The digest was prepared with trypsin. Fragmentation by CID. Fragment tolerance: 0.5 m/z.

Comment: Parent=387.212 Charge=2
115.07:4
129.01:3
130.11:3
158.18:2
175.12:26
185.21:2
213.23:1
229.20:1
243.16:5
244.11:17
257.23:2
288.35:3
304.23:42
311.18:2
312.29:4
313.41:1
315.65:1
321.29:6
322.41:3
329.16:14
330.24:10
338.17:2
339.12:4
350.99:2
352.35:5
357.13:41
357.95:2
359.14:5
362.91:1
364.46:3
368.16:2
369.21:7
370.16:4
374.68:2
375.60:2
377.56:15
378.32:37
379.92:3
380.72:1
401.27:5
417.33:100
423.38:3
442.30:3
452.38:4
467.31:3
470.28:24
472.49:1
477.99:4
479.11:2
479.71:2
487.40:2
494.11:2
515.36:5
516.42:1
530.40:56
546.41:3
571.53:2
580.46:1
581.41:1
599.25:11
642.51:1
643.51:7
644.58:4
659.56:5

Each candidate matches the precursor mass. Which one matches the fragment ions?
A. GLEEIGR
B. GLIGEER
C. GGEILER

C - GGEILER. Tally of matched b and y ions: 3 for A, 5 for B and 12 for C.

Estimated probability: 99%
Interpreted peaks: 417.33 is y3, 530.40 is y4, 304.23 is y2, 357.13 is b4, 378.32 is precursor-H2O²⁺, 175.12 is y1, 470.28 is b5, 244.11 is b3, 329.16 is a4, 599.25 is b6, 339.12 is b4-H2O, 115.07 is b2, 452.38 is b5-H2O, 357.95 is b4 13C